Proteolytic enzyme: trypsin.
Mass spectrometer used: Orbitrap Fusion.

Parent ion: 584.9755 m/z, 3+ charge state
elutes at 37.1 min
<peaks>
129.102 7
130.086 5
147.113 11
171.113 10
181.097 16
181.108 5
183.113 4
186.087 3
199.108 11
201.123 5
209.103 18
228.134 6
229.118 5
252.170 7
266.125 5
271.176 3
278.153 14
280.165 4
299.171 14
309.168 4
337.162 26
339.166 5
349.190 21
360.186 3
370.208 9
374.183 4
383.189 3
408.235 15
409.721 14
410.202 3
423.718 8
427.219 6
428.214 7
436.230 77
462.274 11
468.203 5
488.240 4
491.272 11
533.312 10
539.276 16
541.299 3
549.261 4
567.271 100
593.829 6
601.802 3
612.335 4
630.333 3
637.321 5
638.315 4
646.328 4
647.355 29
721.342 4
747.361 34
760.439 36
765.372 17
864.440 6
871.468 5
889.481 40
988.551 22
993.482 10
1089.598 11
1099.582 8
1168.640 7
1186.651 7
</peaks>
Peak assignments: 147.113 y1+ +K | 278.153 y2+ +M | 349.190 y3+ +A | 462.274 y4+ +L | 533.312 y5+ +A | 647.355 y6+ +N | 760.439 y7+ +L | 889.481 y8+ +E | 988.551 y9+ +V | 1089.598 y10+ +T | 1186.651 y11+ +P | 593.829 y11++ | 209.103 b2+ +HA | 266.125 b3+ +G | 337.162 b4+ +A | 436.230 b5+ +V | 567.271 b6+ +M | 765.372 b8+ +PT | 383.189 b8++ | 864.440 b9+ +V | 993.482 b10+ +E | 646.328 b13++ +LNA | 129.102 y1-H2O+ | 130.086 y1-NH3+ | 630.333 y6-NH3+ | 871.468 y8-H2O+ | 1168.640 y11-H2O+ | 549.261 b6-H2O+ | 747.361 b8-H2O+ | 374.183 b8-H2O++ | 423.718 b9-H2O++ | 488.240 b10-H2O++ | 601.802 b12-H2O++ | 637.321 b13-H2O++ | 181.108 a2+ | 309.168 a4+ | 408.235 a5+ | 539.276 a6+ | 171.113 int(AV) | 181.097 int(PT-H2O) | 183.113 int(TV-H2O) | 186.087 int(NA) | 199.108 int(PT) | 201.123 int(TV) | 228.134 int(LN) | 229.118 int(VE) | 299.171 int(LNA) | 370.208 int(NALA) | 427.219 int(PTVE) | 428.214 int(ELNA)
Likeliest peptide: HAGAVMPTVELNALAMK
Match probability: 99%
PTMs: none; Chemical formula: C76H129N21O22S2; Mass error: -0.9 ppm; Share of listed intensity explained: 90%; Bond coverage: 15 of 16; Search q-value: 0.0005